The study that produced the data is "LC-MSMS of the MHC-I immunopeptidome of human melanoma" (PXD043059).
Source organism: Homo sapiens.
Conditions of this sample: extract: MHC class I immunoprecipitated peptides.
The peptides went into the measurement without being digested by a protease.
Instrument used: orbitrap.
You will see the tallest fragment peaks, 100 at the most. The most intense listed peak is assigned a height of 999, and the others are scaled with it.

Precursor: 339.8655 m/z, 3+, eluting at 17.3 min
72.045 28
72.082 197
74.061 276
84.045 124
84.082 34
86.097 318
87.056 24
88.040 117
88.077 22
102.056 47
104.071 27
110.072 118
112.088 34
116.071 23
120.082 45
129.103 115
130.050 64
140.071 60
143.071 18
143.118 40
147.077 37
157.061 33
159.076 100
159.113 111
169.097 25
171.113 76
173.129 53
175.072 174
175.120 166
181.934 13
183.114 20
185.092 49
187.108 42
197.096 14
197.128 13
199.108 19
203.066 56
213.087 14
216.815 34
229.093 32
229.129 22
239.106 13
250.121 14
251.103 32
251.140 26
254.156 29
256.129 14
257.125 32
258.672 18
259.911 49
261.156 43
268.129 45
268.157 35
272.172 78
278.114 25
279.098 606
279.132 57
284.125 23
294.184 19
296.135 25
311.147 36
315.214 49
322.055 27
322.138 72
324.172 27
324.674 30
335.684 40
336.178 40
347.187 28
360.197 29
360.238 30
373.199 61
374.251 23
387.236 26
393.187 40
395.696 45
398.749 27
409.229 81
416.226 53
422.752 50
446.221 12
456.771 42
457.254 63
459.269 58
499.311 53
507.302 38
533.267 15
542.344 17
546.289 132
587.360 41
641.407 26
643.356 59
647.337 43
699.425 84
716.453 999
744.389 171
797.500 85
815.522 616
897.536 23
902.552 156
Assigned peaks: 175.120 = y1 +R | 258.672 = y4++ +GRK | 315.214 = y5++ +I | 716.453 = y6 +S | 815.522 = y7 +V | 902.552 = y8 +S | 203.066 = b2 +DS | 499.311 = y4-NH3 | 699.425 = y6-NH3 | 284.125 = b3-H2O | 88.040 = a1 | 175.072 = a2 | 143.118 = internal IG-CO | 159.113 = internal SV-CO | 169.097 = internal SV-H2O | 171.113 = internal IG | 187.108 = internal SV | 72.082 = V immonium | 84.082 = K-NH3 immonium | 86.097 = L/I immonium | 112.088 = R-NH3 immonium
Peptide: DSVSIGRKR (confidence 0.98)
Modified residues: none
Molecular formula: C41H76N16O14